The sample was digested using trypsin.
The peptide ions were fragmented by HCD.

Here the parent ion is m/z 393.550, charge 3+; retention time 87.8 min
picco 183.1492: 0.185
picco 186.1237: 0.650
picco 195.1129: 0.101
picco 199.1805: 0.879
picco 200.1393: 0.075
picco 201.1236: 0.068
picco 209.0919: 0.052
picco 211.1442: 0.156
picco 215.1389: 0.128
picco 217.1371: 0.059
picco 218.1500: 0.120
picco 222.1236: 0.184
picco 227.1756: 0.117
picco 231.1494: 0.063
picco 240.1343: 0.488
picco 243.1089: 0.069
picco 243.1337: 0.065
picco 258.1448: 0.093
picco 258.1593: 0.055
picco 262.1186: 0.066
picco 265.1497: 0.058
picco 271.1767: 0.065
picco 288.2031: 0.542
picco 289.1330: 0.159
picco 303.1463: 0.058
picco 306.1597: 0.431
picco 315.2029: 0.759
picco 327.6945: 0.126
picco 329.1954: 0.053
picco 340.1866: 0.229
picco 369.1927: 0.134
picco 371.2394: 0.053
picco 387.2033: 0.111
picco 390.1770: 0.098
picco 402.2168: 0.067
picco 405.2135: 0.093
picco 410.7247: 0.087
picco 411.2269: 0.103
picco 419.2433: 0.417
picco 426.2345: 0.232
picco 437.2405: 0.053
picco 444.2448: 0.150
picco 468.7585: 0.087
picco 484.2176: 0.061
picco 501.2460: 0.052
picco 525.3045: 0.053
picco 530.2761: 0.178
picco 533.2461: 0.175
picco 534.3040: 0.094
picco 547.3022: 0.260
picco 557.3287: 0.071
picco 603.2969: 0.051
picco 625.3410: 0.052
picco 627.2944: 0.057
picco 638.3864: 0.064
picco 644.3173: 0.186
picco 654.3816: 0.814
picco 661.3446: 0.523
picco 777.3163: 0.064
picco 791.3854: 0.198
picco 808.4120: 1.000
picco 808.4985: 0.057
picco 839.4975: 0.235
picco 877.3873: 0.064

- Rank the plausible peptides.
  IEKFNQLMR (99%)

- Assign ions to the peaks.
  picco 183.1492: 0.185 [?]
picco 186.1237: 0.650 [?]
picco 195.1129: 0.101 [?]
picco 199.1805: 0.879 [?]
picco 200.1393: 0.075 [?]
picco 201.1236: 0.068 [?]
picco 209.0919: 0.052 [?]
picco 211.1442: 0.156 [?]
picco 215.1389: 0.128 [a2]
picco 217.1371: 0.059 [?]
picco 218.1500: 0.120 [?]
picco 222.1236: 0.184 [?]
picco 227.1756: 0.117 [?]
picco 231.1494: 0.063 [?]
picco 240.1343: 0.488 [?]
picco 243.1089: 0.069 [?]
picco 243.1337: 0.065 [b2]
picco 258.1448: 0.093 [?]
picco 258.1593: 0.055 [?]
picco 262.1186: 0.066 [?]
picco 265.1497: 0.058 [?]
picco 271.1767: 0.065 [?]
picco 288.2031: 0.542 [?]
picco 289.1330: 0.159 [y2-17]
picco 303.1463: 0.058 [?]
picco 306.1597: 0.431 [y2]
picco 315.2029: 0.759 [?]
picco 327.6945: 0.126 [?]
picco 329.1954: 0.053 [?]
picco 340.1866: 0.229 [?]
picco 369.1927: 0.134 [?]
picco 371.2394: 0.053 [?]
picco 387.2033: 0.111 [int. EKF-18]
picco 390.1770: 0.098 [int. FNQ]
picco 402.2168: 0.067 [y3-17]
picco 405.2135: 0.093 [int. EKF]
picco 410.7247: 0.087 [?]
picco 411.2269: 0.103 [?]
picco 419.2433: 0.417 [y3]
picco 426.2345: 0.232 [?]
picco 437.2405: 0.053 [b7^2]
picco 444.2448: 0.150 [?]
picco 468.7585: 0.087 [y7^2]
picco 484.2176: 0.061 [?]
picco 501.2460: 0.052 [?]
picco 525.3045: 0.053 [?]
picco 530.2761: 0.178 [y4-17]
picco 533.2461: 0.175 [?]
picco 534.3040: 0.094 [?]
picco 547.3022: 0.260 [y4]
picco 557.3287: 0.071 [?]
picco 603.2969: 0.051 [?]
picco 625.3410: 0.052 [?]
picco 627.2944: 0.057 [?]
picco 638.3864: 0.064 [?]
picco 644.3173: 0.186 [y5-17]
picco 654.3816: 0.814 [?]
picco 661.3446: 0.523 [y5]
picco 777.3163: 0.064 [?]
picco 791.3854: 0.198 [y6-17]
picco 808.4120: 1.000 [y6]
picco 808.4985: 0.057 [?]
picco 839.4975: 0.235 [?]
picco 877.3873: 0.064 [?]
Probable second peptide in the scan: LIIGKPIEPAK/3 at m/z 393.59, with y2 = 218.1500 | b2 = 227.1756 | y3 = 315.2029 | y4 = 444.2448 | y5 = 557.3287 | y6 = 654.3816 | y8 = 839.4975